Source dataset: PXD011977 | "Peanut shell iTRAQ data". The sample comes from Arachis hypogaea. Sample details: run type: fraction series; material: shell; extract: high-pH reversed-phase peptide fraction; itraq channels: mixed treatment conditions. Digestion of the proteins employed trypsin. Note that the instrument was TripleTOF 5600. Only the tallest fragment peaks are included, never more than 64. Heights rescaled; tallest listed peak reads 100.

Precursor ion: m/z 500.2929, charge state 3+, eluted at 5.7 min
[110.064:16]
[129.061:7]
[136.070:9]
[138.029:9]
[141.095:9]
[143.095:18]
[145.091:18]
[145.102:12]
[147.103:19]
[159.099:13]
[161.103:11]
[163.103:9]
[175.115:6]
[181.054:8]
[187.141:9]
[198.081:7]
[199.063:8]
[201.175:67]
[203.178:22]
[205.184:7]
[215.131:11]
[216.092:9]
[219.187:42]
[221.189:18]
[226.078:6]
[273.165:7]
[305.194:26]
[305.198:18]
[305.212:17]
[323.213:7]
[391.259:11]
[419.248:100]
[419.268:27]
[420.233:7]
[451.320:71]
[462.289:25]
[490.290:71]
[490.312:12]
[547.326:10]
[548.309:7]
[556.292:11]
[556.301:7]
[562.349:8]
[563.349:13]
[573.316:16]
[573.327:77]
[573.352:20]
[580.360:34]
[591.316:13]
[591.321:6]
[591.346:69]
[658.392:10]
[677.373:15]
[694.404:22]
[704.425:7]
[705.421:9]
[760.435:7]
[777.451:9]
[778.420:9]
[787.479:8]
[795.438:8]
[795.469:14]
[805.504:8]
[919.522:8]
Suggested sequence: [+304.2054]-NATLTNEK[+304.2054] - almost certain, 99%
Monoisotopic mass: 1497.8612 Da; Mass error: -2.9 ppm; Share of listed intensity explained: 48%; Cleavages seen: 7 of 7; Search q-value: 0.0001
Peak labels:
[110.064:16] none
[129.061:7] none
[136.070:9] none
[138.029:9] none
[141.095:9] none
[143.095:18] none
[145.091:18] none
[145.102:12] none
[147.103:19] none
[159.099:13] none
[161.103:11] none
[163.103:9] none
[175.115:6] none
[181.054:8] none
[187.141:9] none
[198.081:7] none
[199.063:8] none
[201.175:67] none
[203.178:22] none
[205.184:7] none
[215.131:11] none
[216.092:9] none
[219.187:42] none
[221.189:18] none
[226.078:6] none
[273.165:7] none
[305.194:26] none
[305.198:18] none
[305.212:17] intact tag
[323.213:7] none
[391.259:11] a1
[419.248:100] b1
[419.268:27] none
[420.233:7] none
[451.320:71] y1
[462.289:25] a2
[490.290:71] b2
[490.312:12] none
[547.326:10] none
[548.309:7] none
[556.292:11] none
[556.301:7] none
[562.349:8] y2-H2O
[563.349:13] a3
[573.316:16] none
[573.327:77] b3-H2O
[573.352:20] none
[580.360:34] y2
[591.316:13] none
[591.321:6] none
[591.346:69] b3
[658.392:10] none
[677.373:15] y3-NH3
[694.404:22] y3
[704.425:7] b4
[705.421:9] none
[760.435:7] none
[777.451:9] y4-H2O
[778.420:9] y4-NH3
[787.479:8] none
[795.438:8] y4
[795.469:14] none
[805.504:8] none
[919.522:8] b6